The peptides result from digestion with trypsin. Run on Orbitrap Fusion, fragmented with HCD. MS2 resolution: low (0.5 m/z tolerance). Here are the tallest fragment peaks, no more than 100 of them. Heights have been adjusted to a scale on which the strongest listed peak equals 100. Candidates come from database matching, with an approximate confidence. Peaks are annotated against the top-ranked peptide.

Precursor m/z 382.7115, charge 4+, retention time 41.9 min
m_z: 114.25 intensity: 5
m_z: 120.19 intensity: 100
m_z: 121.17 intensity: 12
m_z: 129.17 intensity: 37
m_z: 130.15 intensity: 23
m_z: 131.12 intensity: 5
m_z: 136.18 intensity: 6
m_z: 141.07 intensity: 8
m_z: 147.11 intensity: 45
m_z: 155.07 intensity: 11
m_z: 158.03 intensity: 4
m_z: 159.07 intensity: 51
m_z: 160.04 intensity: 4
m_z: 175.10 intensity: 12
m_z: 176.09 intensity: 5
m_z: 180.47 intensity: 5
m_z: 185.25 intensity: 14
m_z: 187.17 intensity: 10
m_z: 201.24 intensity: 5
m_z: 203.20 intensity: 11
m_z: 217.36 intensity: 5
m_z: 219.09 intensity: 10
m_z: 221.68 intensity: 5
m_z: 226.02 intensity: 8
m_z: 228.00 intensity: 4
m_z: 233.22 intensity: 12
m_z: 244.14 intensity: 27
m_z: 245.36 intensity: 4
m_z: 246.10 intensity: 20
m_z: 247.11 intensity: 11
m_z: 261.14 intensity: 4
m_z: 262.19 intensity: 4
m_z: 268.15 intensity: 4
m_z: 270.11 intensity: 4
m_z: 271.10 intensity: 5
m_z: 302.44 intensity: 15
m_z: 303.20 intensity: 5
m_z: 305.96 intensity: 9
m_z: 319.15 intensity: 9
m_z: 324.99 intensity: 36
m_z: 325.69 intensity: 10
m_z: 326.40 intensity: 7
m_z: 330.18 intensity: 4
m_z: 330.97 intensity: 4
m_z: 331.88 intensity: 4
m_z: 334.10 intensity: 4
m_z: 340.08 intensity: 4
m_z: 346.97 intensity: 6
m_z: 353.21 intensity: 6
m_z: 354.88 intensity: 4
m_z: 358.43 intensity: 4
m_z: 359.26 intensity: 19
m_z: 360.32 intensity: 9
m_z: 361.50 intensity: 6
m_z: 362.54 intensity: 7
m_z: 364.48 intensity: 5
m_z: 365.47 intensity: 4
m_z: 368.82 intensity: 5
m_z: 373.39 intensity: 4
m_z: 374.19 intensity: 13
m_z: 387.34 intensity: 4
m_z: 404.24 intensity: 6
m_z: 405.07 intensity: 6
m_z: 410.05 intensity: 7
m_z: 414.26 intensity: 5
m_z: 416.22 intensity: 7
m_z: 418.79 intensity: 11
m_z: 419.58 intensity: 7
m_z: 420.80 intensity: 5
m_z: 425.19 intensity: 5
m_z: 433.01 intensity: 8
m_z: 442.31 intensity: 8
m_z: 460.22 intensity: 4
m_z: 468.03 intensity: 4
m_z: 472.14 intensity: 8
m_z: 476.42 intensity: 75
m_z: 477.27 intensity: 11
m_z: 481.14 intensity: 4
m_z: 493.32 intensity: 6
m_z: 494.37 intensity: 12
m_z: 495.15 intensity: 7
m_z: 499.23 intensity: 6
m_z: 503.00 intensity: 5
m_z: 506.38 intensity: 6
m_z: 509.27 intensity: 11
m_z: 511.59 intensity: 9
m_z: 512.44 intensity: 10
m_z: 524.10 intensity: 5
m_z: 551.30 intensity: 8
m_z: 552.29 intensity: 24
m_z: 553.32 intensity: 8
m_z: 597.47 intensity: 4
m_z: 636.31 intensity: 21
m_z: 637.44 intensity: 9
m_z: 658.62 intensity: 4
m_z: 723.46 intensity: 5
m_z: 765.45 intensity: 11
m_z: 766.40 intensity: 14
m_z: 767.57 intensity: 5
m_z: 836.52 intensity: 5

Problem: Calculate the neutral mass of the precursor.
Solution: Mass (neutral) 1526.817 Da, computed as (m/z − 1.00728) × 4.

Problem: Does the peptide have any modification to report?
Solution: No, nothing to report.

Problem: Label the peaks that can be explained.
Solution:
147.11: y1 +K
246.10: y2 +V
359.26: y3 +L
506.38: y4 +F
187.17: b2 +SV
723.46: b7
836.52: b8 +L
418.79: b8^2+
476.42: b9^2+ +D
129.17: y1-18
159.07: a2
120.19: F immonium

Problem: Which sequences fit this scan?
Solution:
1. SVEHRGGLDAFLVK [99%]

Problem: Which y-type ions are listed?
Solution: y1, y2, y3 and y4.

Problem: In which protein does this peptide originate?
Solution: Large ribosomal subunit protein bL28 (rpmB, A9W6T5), residues 58 to 71.

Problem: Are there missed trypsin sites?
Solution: Yes, 1; the enzyme did not cut after R5.

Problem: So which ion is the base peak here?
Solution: m/z 120.19 corresponds to F immonium, i.e. the immonium ion of phenylalanine.